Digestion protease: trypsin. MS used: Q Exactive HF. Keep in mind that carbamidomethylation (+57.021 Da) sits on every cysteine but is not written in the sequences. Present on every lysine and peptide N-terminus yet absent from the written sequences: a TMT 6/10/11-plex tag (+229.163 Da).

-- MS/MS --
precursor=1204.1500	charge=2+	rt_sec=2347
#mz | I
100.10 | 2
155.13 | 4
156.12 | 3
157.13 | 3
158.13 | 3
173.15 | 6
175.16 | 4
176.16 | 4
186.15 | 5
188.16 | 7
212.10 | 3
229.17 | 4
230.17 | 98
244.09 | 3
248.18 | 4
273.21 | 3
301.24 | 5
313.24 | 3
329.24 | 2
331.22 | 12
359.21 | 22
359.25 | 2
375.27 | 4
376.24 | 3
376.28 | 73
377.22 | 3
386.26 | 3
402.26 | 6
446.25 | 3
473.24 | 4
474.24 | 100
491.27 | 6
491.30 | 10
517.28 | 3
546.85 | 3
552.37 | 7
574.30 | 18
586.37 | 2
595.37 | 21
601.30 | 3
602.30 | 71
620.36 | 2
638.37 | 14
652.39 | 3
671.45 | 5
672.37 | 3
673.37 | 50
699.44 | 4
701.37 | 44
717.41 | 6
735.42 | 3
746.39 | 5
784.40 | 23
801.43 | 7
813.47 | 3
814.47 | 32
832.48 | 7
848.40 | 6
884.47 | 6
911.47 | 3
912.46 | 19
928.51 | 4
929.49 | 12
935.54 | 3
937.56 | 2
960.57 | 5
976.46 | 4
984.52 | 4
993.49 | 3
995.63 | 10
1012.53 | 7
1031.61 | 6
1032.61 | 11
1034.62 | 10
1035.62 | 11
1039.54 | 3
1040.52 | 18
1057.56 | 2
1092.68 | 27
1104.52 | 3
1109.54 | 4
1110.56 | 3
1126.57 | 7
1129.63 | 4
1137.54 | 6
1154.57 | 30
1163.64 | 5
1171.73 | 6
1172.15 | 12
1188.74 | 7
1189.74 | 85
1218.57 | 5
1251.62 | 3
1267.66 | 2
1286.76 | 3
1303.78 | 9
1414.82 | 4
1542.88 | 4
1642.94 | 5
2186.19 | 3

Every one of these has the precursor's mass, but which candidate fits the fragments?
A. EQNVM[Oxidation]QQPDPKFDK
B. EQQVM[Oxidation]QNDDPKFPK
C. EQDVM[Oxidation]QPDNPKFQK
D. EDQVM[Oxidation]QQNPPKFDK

D, that is, EDQVM[Oxidation]QQNPPKFDK. Ion types: b and y; matched: 6 for A, 4 for B, 6 for C and 16 for D.

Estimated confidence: almost certain, 99%
Interpreted peaks: 376.28 -> y1+; 491.30 -> y2+; 638.37 -> y3+; 995.63 -> y4+; 1092.68 -> y5+; 1189.74 -> y6+; 1303.78 -> y7+; 652.39 -> y7++; 359.21 -> b1+; 474.24 -> b2+; 602.30 -> b3+; 701.37 -> b4+; 848.40 -> b5+; 976.46 -> b6+; 1104.52 -> b7+; 1218.57 -> b8+; 359.25 -> y1-NH3+; 620.36 -> y3-H2O+; 1171.73 -> y6-H2O+; 1286.76 -> y7-NH3+; 1414.82 -> y8-NH3+; 1542.88 -> y9-NH3+; 1642.94 -> y10-CH4SO+; 784.40 -> b5-CH4SO+; 912.46 -> b6-CH4SO+; 1040.52 -> b7-CH4SO+; 1154.57 -> b8-CH4SO+; 1251.62 -> b9-CH4SO+; 331.22 -> a1+; 446.25 -> a2+; 574.30 -> a3+; 673.37 -> a4+; 1172.15 -> precursor-CH4SO++; 212.10 -> internal-NP; 244.09 -> internal-DQ; 552.37 -> internal-PPK; 699.44 -> internal-PPKF; 717.41 -> internal-PKFD; 814.47 -> internal-PPKFD; 230.17 -> tag ion